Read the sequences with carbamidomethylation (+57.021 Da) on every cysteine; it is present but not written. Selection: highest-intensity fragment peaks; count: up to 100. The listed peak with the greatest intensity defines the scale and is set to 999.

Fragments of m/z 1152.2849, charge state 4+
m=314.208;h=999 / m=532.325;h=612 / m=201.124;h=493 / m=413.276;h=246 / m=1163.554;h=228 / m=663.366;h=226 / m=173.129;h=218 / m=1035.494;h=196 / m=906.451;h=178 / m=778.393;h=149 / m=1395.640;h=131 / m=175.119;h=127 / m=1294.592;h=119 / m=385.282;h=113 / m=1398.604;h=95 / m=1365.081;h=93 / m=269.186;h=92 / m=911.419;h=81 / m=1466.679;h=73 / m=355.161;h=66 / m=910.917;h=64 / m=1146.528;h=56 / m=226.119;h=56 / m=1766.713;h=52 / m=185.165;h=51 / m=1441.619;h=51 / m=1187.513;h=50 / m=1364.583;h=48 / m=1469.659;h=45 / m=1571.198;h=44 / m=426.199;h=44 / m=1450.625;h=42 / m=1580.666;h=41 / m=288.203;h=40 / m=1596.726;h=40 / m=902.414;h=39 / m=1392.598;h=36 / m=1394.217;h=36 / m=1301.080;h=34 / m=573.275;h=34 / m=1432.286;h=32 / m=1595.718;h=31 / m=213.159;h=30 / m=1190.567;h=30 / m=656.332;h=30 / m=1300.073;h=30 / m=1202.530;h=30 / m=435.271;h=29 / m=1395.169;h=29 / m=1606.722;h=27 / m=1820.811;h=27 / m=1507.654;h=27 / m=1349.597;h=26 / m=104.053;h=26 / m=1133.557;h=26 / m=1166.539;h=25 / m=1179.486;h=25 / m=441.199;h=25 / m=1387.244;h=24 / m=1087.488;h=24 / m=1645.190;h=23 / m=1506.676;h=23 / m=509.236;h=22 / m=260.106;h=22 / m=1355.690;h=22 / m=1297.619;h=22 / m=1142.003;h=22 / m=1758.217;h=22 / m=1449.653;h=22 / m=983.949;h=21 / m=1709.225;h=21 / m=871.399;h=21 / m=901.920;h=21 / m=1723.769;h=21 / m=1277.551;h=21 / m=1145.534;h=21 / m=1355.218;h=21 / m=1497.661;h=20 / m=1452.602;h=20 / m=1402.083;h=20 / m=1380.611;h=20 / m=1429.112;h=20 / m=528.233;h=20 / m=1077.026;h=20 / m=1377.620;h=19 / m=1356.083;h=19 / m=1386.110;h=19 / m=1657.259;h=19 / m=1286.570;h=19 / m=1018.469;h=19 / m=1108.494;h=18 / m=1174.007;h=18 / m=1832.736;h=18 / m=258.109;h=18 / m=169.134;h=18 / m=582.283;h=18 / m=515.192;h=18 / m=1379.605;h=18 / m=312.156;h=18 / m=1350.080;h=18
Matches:
1. SLLVPVDESKTNTDDFFKDINSCCPQEATMQEQDMPFLR, very high, 99%
Mods: only the fixed ones
Molecular formula: C196H305N51O69S4
Theoretical neutral mass: 4605.0808 Da
Precursor mass error: +6.4 ppm
Cleavages seen: 19 of 38
Peak identities: 104.053 (immonium M), 173.129 (a2), 175.119 (y1), 185.165 (internal-LV-CO), 201.124 (b2), 213.159 (internal-LV), 226.119 (internal-PQ), 258.109 (internal-QE), 260.106 (internal-MQ), 288.203 (y2), 312.156 (internal-PVD), 314.208 (b3), 355.161 (internal-PQE), 385.282 (a4), 413.276 (b4), 426.199 (internal-PQEA), 435.271 (y3), 441.199 (internal-PVDE), 515.192 (internal-CPQE), 528.233 (internal-PVDES), 532.325 (y4), 573.275 (y9-H2O(2+)), 582.283 (y9(2+)), 663.366 (y5), 778.393 (y6), 901.920 (y15-H2O(2+)), 902.414 (y15-NH3(2+)), 906.451 (y7), 910.917 (y15(2+)), 911.419 (y15(2+) M+1), 1018.469 (y8-NH3), 1035.494 (y8), 1145.534 (y9-H2O), 1146.528 (y9-NH3), 1163.554 (y9), 1294.592 (y10), 1349.597 (y22(2+)), 1377.620 (y11-H2O), 1395.640 (y11), 1398.604 (y35(3+)), 1449.653 (y12-NH3), 1466.679 (y12), 1595.718 (y13), 1596.726 (y13 M+1), 1723.769 (y14)

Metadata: Biological source: Homo sapiens. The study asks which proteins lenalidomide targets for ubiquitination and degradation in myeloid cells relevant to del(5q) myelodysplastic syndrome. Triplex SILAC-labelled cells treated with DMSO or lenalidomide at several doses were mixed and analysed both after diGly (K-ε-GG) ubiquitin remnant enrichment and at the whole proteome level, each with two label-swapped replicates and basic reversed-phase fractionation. Protein cleavage by trypsin. Which fragmentation method? HCD.